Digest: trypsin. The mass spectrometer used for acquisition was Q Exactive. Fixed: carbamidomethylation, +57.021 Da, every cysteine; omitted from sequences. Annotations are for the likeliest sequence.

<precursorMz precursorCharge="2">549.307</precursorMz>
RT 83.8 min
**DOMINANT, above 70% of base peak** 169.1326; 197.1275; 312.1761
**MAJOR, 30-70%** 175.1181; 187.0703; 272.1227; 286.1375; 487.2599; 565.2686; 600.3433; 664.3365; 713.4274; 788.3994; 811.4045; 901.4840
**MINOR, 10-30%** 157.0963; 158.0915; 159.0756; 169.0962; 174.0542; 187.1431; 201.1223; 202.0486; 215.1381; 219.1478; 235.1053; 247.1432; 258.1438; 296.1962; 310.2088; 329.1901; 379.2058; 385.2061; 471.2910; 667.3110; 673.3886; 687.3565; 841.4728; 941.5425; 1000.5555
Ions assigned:
m/z 175.1181: y1+ +R
m/z 312.1761: y2+ +H
m/z 687.3565: y5+ +IFD
m/z 788.3994: y6+ +T
m/z 901.4840: y7+ +I
m/z 1000.5555: y8+ +V
m/z 197.1275: b2+ +PV
m/z 310.2088: b3+ +I
m/z 158.0915: y1-NH3+
m/z 169.1326: a2+
m/z 187.1431: int IT-CO
m/z 215.1381: int IT
Rank 1: PVITIFDHR 99%
Modifications: none
Molecular formula: C51H80N14O13
Monoisotopic mass: 1096.6029 Da
Matched intensity: 43%
Specificity: one end was not made by the enzyme